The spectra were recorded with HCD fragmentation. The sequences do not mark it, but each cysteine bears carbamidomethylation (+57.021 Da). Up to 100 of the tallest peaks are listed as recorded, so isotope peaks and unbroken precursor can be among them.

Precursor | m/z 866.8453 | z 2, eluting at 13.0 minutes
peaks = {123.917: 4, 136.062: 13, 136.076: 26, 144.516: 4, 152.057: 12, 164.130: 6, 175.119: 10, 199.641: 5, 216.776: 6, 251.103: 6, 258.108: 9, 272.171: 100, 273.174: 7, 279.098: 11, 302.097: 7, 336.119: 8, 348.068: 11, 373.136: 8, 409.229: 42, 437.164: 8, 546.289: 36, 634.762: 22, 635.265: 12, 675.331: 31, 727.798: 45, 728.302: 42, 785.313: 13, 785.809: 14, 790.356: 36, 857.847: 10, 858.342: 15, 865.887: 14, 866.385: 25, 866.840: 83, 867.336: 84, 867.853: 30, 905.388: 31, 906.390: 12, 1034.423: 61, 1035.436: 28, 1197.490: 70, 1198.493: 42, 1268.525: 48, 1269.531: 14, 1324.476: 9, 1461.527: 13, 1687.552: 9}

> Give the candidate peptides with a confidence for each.
YN[Deamidated]GEAYEDDEHHPR [99%]

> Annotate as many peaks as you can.
Imm-Y 136.08, y1 175.12, a2 251.10, internal GEA 258.11, y2 272.17, y2 isotope 273.17, b2 279.10, internal N[Deamidated]GE 302.10, b3 336.12, internal N[Deamidated]GEA 373.14, y3 409.23, y4 546.29, y10 2+ 634.76, y10 2+ isotope 635.27, y5 675.33, y12 2+ 727.80, y12 2+ isotope 728.30, y13 2+ 785.31, y13 2+ isotope 785.81, y6 790.36, precursor-H2O 2+ 857.85, precursor-NH3 2+ 858.34, precursor 2+ 866.84, precursor 2+ isotope 867.34, y7 905.39, y7 isotope 906.39, y8 1034.42, y9 1197.49, y9 isotope 1198.49, y10 1268.53, y10 isotope 1269.53, b11 1324.48, b12 1461.53